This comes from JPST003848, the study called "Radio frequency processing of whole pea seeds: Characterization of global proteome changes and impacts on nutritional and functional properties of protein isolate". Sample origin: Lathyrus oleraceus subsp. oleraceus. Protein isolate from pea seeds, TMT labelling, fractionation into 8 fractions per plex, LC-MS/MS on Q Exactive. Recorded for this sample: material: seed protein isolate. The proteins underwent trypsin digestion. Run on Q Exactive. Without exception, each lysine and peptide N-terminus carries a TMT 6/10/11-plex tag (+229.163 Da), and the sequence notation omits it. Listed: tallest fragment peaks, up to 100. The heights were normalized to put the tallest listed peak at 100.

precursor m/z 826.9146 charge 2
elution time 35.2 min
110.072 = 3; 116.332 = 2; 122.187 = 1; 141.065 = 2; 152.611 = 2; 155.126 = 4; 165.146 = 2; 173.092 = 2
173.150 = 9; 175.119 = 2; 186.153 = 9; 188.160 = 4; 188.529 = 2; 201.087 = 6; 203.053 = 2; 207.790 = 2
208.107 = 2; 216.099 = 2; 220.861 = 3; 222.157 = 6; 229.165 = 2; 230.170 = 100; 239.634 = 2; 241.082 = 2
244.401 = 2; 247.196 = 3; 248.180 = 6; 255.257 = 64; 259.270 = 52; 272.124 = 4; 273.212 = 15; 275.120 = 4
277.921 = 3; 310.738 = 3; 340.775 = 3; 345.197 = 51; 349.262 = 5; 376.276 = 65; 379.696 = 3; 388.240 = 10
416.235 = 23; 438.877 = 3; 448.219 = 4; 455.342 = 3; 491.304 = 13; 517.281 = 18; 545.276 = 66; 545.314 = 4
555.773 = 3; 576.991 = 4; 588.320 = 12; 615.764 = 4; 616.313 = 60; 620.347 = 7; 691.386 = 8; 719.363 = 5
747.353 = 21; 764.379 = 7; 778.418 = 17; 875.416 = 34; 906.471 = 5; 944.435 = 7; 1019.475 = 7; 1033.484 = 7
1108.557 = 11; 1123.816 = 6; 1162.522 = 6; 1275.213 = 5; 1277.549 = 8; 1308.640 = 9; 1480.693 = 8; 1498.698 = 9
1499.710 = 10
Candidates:
#1 DAEAMQSAEDK, secure, 99%
Modified residues: only the fixed ones | Monoisotopic mass: 1651.8129 Da | Share of listed intensity explained: 66% | Bond coverage: 10 of 10 | Source protein: SMP domain-containing protein (KIW84_056654, A0A9D4WYV9) | Protein's organism: Pisum sativum | Precursor neutral mass: 1651.815 Da
Annotation: 376.276: y1; 491.304: y2; 620.347: y3; 691.386: y4; 778.418: y5; 906.471: y6; 1108.557: y8; 1308.640: y10; 345.197: b1; 416.235: b2; 545.276: b3; 616.313: b4; 747.353: b5; 875.416: b6; 1033.484: b8; 1162.522: b9; 1277.549: b10; 944.435: b7-H2O; 388.240: a2; 517.281: a3; 588.320: a4; 719.363: a5; 173.092: internal-AE-CO; 201.087: internal-AE; 216.099: internal-QS; 272.124: internal-AEA; 230.170: tag ion